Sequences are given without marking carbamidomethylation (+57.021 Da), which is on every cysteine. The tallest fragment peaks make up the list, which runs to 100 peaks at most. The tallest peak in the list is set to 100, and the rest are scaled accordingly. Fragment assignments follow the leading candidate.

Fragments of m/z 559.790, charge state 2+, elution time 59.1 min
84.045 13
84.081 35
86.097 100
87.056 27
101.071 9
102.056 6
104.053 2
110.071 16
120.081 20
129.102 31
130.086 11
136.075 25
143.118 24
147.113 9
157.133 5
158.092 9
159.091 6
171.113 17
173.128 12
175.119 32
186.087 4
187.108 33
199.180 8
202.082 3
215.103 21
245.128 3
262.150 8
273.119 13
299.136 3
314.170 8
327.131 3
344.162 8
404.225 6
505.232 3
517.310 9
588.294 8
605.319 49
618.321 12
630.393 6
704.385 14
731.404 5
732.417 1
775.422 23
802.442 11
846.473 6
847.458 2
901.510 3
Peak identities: [(175.119, "y1"), (605.319, "y4"), (704.385, "y5"), (775.422, "y6"), (846.473, "y7"), (273.119, "b3"), (344.162, "b4"), (158.092, "y1-NH3"), (588.294, "y4-NH3"), (327.131, "b4-NH3"), (245.128, "a3"), (87.056, "imm. N"), (120.081, "imm. F"), (159.091, "imm. W")]
Peptide: ASNAAVPFWR
Confidence in the match: 99%
PTMs: none
Elemental formula: C52H75N15O13
Calculated monoisotopic mass: 1117.5669 Da
Share of listed intensity explained: 32%
Cleavages seen: 5 of 9
Neutral mass: 1117.565 Da
Further peaks fit a co-eluting peptide: DVVAILNESR (2+, m/z 558.31): b2 215.103, y2 262.150, b3 314.170, y5 618.321, y6 731.404, y7 802.442, y8 901.510

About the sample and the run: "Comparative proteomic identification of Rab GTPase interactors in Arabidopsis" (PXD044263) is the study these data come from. Organism(s): Arabidopsis thaliana. Sample details: strain: Col-0; material: roots; treatment: naphthyl acetic acid; dose: 5 µM; time: 3 days after treatment (17 days growth); medium: 0.3x Murashige and Skoog, 1% sucrose, liquid; extract: anti-GFP co-immunoprecipitation of crosslinked microsomes. Digestion protease: trypsin. Instrument of acquisition: Q Exactive.